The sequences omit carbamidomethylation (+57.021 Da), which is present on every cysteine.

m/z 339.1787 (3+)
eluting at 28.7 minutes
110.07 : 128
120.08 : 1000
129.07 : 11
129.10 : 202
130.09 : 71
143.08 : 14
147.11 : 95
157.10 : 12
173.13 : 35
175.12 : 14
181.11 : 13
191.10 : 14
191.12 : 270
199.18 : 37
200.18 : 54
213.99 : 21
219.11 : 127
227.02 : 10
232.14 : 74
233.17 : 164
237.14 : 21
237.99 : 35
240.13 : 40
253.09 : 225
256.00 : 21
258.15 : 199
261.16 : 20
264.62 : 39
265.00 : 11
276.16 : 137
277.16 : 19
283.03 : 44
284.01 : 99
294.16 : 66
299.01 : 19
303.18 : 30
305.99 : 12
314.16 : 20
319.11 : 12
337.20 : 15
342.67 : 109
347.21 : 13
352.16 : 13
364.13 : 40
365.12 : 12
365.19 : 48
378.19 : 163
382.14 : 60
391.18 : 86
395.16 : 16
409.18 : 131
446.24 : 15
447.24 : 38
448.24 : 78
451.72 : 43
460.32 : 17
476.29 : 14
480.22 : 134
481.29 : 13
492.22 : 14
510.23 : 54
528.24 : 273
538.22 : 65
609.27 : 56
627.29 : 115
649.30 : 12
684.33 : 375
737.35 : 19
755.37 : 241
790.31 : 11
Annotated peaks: 147.11: y1 +K, 276.16: y2 +E, 391.18: y3 +D, 528.24: y4 +H, 264.62: y4^2, 314.16: y5^2 +V, 684.33: y6 +G, 342.67: y6^2, 755.37: y7 +A, 378.19: y7^2, 451.72: y8^2 +F, 261.16: b2 +IF, 129.10: y1-18, 130.09: y1-17, 258.15: y2-18, 510.23: y4-18, 737.35: y7-18, 233.17: a2, 129.07: internal AG, 157.10: internal GV, 191.12: internal FA-28, 219.11: internal FA, 237.14: internal VH, 253.09: internal HD, 294.16: internal GVH, 352.16: internal VHD, 364.13: internal HDE-18, 365.19: internal AGVH, 382.14: internal HDE, 409.18: internal GVHD, 110.07: immonium H, 120.08: immonium F
Shortlist: {"IFAGVHDEK": "secure"}
Chemical formula: C46H70N12O14
Calculated mass: 1014.5134 Da
Error: +0.8 ppm
From protein: Transducin-like enhancer protein 6 (TLE6, Q9H808)
Location: 166-174
Taxon: Homo sapiens

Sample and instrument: Sample species: Homo sapiens. Cleaved with trypsin. Fragmentation = HCD.